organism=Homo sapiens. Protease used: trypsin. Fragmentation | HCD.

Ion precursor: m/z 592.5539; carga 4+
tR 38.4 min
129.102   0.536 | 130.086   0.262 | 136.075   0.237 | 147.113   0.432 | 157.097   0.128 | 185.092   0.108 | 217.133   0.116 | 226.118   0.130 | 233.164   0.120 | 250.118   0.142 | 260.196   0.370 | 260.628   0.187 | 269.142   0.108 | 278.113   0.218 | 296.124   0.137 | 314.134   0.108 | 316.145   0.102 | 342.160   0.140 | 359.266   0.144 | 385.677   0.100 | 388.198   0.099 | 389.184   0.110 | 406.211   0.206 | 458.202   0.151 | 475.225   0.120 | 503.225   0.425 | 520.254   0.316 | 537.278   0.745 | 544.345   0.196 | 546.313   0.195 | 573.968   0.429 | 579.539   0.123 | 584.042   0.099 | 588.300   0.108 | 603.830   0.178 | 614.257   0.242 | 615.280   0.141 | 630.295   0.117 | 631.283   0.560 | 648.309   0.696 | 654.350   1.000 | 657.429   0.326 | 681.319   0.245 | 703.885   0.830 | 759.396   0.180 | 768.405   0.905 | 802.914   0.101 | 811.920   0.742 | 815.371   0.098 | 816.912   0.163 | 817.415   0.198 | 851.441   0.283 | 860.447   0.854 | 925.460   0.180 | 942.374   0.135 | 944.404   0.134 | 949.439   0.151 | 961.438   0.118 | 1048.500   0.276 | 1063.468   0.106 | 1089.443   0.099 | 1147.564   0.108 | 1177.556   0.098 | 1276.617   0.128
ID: KNYNQPSEVTDRYDLGQVIK [very strong, 99%]
Calculated monoisotopic mass: 2366.1866 Da; Precursor error: -0.1 ppm; Protein: CaM kinase-like vesicle-associated protein (CAMKV, Q8NCB2); Position in protein: 12-31; Species: Homo sapiens
Peak assignments: 654.350 y11(2+); 768.405 y13(2+); 860.447 y15(2+); 703.885 y12(2+); 811.920 y14(2+); 648.309 b5; 631.283 b5-NH3; 129.102 y1-H2O; 147.113 y1; 573.968 y15(3+); 503.225 b4-NH3; 260.196 y2; 657.429 y6; 520.254 b4; 851.441 y15-H2O(2+); 130.086 y1-NH3; 136.075 Y immonium; 278.113 int NY; 406.211 b3; 544.345 y5; 546.313 y9(2+); 260.628 b4(2+); 759.396 y13-H2O(2+); 603.830 y10(2+); 359.266 y3; 250.118 int NY-CO; 296.124 int PSE-H2O; 944.404 b8-NH3; 226.118 b2-NH3; 157.097 int PS-CO; 961.438 b8; 630.295 b5-H2O; 389.184 b3-NH3; 185.092 int PS; 588.300 p-NH3(4+); 314.134 int PSE; 316.145 b5-NH3(2+); 802.914 y14-H2O(2+); 388.198 b3-H2O; 815.371 b7-NH3